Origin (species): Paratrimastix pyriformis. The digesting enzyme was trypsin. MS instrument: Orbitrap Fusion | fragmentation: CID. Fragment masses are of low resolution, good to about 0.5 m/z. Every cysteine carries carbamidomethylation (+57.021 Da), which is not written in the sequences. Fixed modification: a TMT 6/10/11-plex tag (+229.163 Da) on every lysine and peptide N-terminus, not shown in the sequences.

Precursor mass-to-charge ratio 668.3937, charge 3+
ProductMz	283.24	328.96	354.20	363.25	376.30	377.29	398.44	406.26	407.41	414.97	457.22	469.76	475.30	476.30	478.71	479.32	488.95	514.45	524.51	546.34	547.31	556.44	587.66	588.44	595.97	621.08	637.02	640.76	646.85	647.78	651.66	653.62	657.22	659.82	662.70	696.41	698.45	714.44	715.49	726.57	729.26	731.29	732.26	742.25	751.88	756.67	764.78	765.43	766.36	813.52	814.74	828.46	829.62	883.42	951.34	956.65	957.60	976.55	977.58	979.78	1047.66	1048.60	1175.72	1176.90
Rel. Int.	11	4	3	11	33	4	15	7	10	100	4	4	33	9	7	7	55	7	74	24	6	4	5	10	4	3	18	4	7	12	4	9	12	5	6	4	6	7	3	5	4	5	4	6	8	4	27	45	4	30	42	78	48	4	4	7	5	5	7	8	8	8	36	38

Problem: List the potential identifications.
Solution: {"AGVVGTVYAQPGQAVK": "99%"}

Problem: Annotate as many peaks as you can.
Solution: {"376.30": "y1", "475.30": "y2", "546.34": "y3", "828.46": "y6", "414.97": "y6(2+)", "956.65": "y7", "514.45": "y8(2+)", "595.97": "y9(2+)", "457.22": "b3", "556.44": "b4", "813.52": "b7", "407.41": "b7(2+)", "976.55": "b8", "488.95": "b8(2+)", "1047.66": "b9", "524.51": "b9(2+)", "1175.72": "b10", "588.44": "b10(2+)", "637.02": "b11(2+)", "814.74": "b15(2+)", "764.78": "b14(2+) or y13-H2O(2+)", "377.29": "y1 isotope", "476.30": "y2 isotope", "547.31": "y3 isotope", "829.62": "y6 isotope", "957.60": "y7 isotope"}

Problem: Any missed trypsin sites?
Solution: No.

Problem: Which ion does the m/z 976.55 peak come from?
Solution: At m/z 976.55: b8, corresponding to the first 8 residues (AGVVGTVY), charge 1+.